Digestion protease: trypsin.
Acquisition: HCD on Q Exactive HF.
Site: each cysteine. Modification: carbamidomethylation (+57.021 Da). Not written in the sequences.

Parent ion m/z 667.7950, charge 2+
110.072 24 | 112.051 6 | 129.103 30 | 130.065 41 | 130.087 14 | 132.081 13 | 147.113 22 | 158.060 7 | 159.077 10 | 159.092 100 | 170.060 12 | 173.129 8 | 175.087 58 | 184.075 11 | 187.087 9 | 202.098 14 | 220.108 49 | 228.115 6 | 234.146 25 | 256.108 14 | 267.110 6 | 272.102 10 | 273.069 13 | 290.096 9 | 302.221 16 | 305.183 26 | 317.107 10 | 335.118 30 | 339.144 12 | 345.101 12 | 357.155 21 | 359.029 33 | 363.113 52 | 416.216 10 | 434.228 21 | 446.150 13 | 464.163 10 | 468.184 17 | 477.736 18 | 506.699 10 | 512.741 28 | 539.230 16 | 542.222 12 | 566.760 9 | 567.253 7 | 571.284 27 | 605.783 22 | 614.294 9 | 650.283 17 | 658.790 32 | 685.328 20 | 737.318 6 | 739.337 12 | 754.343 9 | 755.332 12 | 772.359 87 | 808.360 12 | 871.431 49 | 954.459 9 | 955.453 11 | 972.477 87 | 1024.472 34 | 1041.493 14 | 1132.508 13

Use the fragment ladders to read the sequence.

Neutral precursor mass: 1333.575 Da, from m/z 667.7950 at charge 2+.

Start at 19.018 (water plus a proton) and follow the y series from the C-terminus:
y1 147.113: +128.095 = K
y2 234.146: +87.033 = S
y3 305.183: +71.037 = A
y4 434.228: +129.045 = E
y5 571.284: +137.056 = H
y6 685.328: +114.044 = N
y7 772.359: +87.031 = S
y8 871.431: +99.072 = V
y9 972.477: +101.046 = T
y10 1132.508: +160.031 = C(+57.02)
Final y -> MH+: 202.07 = possibly A + M, or D + S (order not shown)

The b ions, taken from the N-terminus, build up from a proton (1.007):
b ion 363.113: +362.106 = an unassigned stretch
b ion 464.163: +101.050 = T

The steps fix [gap 202.07]CTVSNHEASK, where a mass stands for residues that they leave open.

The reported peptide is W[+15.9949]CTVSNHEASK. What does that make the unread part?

202.07: W[+15.9949], 202.074 by calculation
The whole peptide comes to 1333.572 Da, against 1333.575 measured.

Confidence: 0.90
Fragment matches:
147.11: y1
234.15: y2
305.18: y3
434.23: y4
571.28: y5
685.33: y6
772.36: y7
871.43: y8
972.48: y9
1132.51: y10
566.76: y10^2
363.11: b2
464.16: b3
129.10: y1-H2O
130.09: y1-NH3
416.22: y4-H2O
754.34: y7-H2O
755.33: y7-NH3
954.46: y9-H2O
955.45: y9-NH3
477.74: y9-H2O^2
345.10: b2-H2O
446.15: b3-H2O
506.70: b8-H2O^2
542.22: b9-H2O^2
175.09: a1
335.12: a2
658.79: precursor-H2O^2
159.08: int(AS)
267.11: int(HE)
339.14: int(SNH)
468.18: int(SNHE)
110.07: imm. H
159.09: imm. W